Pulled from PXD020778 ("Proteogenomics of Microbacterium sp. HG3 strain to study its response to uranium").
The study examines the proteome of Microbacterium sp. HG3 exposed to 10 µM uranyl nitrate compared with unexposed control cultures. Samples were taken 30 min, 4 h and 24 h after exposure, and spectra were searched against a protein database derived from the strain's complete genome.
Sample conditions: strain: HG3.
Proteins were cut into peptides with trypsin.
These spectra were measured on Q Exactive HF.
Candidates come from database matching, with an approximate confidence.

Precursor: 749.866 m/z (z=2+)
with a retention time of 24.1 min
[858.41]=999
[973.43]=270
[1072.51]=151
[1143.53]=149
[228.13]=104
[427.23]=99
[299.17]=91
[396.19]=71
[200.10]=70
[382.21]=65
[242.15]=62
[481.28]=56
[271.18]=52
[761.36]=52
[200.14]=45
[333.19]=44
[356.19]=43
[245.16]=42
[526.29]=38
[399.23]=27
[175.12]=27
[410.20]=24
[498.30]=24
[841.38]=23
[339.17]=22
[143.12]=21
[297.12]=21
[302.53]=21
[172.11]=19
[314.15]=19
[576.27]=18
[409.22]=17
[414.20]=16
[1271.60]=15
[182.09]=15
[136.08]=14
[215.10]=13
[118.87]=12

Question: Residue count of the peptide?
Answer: The peptide is 15 residues long.

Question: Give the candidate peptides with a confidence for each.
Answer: GGIQAVDPGQNEASR - high, 99%

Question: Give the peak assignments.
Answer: 175.12: y1+; 333.19: y3+; 576.27: y5+; 761.36: y7+; 858.41: y8+; 973.43: y9+; 1072.51: y10+; 1143.53: y11+; 1271.60: y12+; 228.13: b3+; 356.19: b4+; 427.23: b5+; 841.38: y8-NH3+; 339.17: b4-NH3+; 409.22: b5-H2O+; 410.20: b5-NH3+; 200.14: a3+; 399.23: a5+; 172.11: QA-CO internal; 200.10: QA internal; 215.10: VD internal; 242.15: IQ internal; 299.17: GIQ internal; 414.20: QAVD internal